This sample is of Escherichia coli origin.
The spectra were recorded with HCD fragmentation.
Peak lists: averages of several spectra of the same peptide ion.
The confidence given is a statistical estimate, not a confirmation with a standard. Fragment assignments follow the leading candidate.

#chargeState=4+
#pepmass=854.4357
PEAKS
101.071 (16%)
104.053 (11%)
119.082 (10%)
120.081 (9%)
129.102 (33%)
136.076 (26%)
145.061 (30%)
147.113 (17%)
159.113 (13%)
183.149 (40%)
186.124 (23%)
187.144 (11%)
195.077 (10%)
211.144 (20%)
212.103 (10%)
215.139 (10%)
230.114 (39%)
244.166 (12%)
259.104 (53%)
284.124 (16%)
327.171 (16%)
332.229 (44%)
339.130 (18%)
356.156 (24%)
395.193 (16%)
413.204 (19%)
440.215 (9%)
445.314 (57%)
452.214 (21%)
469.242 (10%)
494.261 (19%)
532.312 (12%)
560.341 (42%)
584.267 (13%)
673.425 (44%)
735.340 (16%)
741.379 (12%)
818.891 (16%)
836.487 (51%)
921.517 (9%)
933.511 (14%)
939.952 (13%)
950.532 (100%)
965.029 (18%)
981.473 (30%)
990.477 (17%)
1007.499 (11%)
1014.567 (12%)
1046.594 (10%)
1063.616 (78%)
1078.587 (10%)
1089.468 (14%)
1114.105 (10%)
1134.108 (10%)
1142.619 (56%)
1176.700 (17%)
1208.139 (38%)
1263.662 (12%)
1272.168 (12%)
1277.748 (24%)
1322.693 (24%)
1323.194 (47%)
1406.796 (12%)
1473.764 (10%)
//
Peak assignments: [(147.113, "y1"), (332.229, "y3"), (445.314, "y4"), (560.341, "y5"), (673.425, "y6"), (836.487, "y7"), (950.532, "y8"), (1063.616, "y9"), (532.312, "y9++"), (1176.700, "y10"), (1277.748, "y11"), (1406.796, "y12"), (921.517, "y16++"), (965.029, "y17++"), (1014.567, "y18++"), (1078.587, "y19++"), (1114.105, "y20++"), (1142.619, "y21++"), (1208.139, "y22++"), (1272.168, "y23++"), (1322.693, "y24++"), (145.061, "b2"), (129.102, "y1-H2O"), (933.511, "y8-NH3"), (1046.594, "y9-NH3"), (1134.108, "y21-NH3++"), (1263.662, "y23-NH3++"), (339.130, "b4-H2O"), (452.214, "b5-H2O"), (183.149, "internal PL-CO"), (186.124, "internal GK"), (187.144, "internal TI-CO"), (211.144, "internal PL"), (212.103, "internal TQ-H2O"), (215.139, "internal TI"), (230.114, "internal TQ"), (413.204, "internal PLDS"), (101.071, "imm Q"), (104.053, "imm M"), (136.076, "imm Y"), (1323.194, "y24++ 13C")]
Peptide call: SGN[+0.9840]PLDSVTQMGAQVSHGQLETILNYIDIGKK
Reliability: 0.70
Not ruled out: SGNPLDSVTQ[+0.9840]MGAQVSHGQLETILNYIDIGKK (prob. 0.25)
Too few site-determining ions to place the modification firmly.
Protein match: Aldehyde dehydrogenase B (aldB, P37685); Species: Escherichia coli